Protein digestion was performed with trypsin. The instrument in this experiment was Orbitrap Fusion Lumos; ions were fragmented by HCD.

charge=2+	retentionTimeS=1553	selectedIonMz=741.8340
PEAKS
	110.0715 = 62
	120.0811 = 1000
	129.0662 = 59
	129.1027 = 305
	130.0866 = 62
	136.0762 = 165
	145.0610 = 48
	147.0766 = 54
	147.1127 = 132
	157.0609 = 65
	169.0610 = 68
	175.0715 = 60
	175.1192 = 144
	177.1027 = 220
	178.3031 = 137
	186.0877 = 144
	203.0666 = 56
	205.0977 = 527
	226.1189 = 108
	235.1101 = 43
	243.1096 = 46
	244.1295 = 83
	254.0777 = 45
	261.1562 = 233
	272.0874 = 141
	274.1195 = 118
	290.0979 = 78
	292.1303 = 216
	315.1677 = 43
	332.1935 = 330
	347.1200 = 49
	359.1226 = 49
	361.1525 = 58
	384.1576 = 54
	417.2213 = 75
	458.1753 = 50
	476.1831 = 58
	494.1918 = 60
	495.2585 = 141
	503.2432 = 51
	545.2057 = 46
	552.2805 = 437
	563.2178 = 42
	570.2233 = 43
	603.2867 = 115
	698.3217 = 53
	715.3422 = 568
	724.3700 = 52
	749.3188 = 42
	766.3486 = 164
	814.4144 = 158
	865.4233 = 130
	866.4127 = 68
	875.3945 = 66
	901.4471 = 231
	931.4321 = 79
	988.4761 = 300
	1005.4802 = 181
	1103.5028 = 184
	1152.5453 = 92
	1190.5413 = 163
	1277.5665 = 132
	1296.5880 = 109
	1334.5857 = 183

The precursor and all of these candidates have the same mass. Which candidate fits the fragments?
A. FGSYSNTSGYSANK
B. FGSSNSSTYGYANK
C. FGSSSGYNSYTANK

B, namely FGSSNSSTYGYANK.

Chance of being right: 0.99
Ions assigned:
imm F	120.0811
y1-H2O	129.1027
y1-NH3	130.0866
imm Y	136.0762
internal GS	145.0610
internal SS-CO	147.0766
y1	147.1127
internal SS-H2O	157.0609
internal SS	175.0715
a2	177.1027
internal AN	186.0877
b2	205.0977
internal YA	235.1101
y2-NH3	244.1295
y2	261.1562
b3-H2O	274.1195
b3	292.1303
y3-NH3	315.1677
y3	332.1935
b4-H2O	361.1525
internal YGY	384.1576
b5-NH3	476.1831
y4	495.2585
y5	552.2805
y6-NH3	698.3217
y6	715.3422